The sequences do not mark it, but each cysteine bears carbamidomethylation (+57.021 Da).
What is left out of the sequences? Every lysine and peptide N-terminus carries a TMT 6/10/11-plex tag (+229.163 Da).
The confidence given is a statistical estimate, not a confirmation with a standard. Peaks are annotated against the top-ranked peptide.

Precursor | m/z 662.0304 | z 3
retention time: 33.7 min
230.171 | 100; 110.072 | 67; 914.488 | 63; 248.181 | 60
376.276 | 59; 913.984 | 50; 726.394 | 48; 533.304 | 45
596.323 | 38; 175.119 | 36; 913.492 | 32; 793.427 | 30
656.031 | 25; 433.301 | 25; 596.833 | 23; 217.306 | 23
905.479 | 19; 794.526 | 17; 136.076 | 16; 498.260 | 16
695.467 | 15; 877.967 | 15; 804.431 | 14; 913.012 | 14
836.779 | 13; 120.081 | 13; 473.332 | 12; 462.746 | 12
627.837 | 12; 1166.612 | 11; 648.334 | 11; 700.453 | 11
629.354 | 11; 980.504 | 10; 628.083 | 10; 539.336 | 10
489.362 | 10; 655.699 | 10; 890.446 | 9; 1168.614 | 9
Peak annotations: 175.12 is y1 +R; 533.30 is y5; 648.33 is y6 +N(+0.98); 596.32 is y9++ +KGE; 804.43 is y13++; 793.43 is b5; 726.39 is b9++; 905.48 is b13++; 656.03 is precursor-H2O+++; 120.08 is Imm-F; 230.17 is tag ion
Peptide call: FTSLDKGEN(+0.98)GTLSR
Match confidence: low
Measured neutral mass: 1983.069 Da

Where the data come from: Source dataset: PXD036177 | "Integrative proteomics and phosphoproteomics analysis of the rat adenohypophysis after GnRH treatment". Biological source: Rattus norvegicus. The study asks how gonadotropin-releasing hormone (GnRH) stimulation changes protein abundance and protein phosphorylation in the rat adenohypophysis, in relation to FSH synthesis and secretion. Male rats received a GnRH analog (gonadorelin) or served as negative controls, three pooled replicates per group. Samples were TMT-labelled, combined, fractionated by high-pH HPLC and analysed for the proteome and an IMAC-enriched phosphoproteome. The sample: material: adenohypophysis; multiplexed conditions: negative control and GnRH (gonadorelin) treated. Digestion: trypsin. MS instrument: Q Exactive HF | fragmentation: HCD.